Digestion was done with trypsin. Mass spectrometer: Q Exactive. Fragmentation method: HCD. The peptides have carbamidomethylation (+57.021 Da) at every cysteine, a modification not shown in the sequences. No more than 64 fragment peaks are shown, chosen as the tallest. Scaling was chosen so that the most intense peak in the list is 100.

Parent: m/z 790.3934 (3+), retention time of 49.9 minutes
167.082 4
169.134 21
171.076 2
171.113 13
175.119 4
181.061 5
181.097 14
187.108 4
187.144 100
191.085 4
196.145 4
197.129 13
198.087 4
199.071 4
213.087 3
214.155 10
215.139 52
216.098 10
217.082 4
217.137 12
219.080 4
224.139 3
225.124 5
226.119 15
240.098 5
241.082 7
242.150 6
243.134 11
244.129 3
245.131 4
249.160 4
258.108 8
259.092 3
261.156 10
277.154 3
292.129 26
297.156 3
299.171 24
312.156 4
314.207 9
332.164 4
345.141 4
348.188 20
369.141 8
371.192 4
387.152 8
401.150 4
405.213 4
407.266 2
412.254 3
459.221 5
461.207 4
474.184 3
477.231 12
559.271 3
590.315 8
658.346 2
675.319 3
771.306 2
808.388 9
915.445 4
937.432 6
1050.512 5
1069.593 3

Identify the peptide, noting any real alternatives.
TIVSQEEQIYQLQ[Deamidated]SMLESNK (prob. 0.99)

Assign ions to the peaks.
y2 +NK 261.16; y3 +S 348.19; y4 +E 477.23; y5 +L 590.32; y7 +SM 808.39; y8 +Q[Deamidated] 937.43; y9 +L 1050.51; b2 +TI 215.14; b3 +V 314.21; b6 +SQE 658.35; b8 +EQ 915.45; y2-NH3 244.13; y4-H2O 459.22; b2-H2O 197.13; a2 187.14; internal-VS 187.11; internal-SM-CO 191.09; internal-SQ-H2O 198.09; internal-Q[Deamidated]S-H2O 199.07; internal-QI-CO 214.16; internal-SQ 216.10; internal-Q[Deamidated]S 217.08; internal-ML-CO 217.14; internal-SM 219.08; internal-QE-H2O 240.10; internal-EE-H2O 241.08; internal-QI 242.15; internal-LQ[Deamidated] 243.13; internal-ML 245.13; internal-IY-CO 249.16; internal-QE 258.11; internal-EE 259.09; internal-IY 277.15; internal-YQ 292.13; internal-SML 332.16; internal-SQE 345.14; internal-QEE-H2O 369.14; internal-EQI 371.19; internal-QEE 387.15; internal-QIY 405.21; internal-LQ[Deamidated]SM 461.21; internal-SQEE 474.18

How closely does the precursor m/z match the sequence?
The theoretical m/z is 790.3895, which gives an error of +4.9 ppm.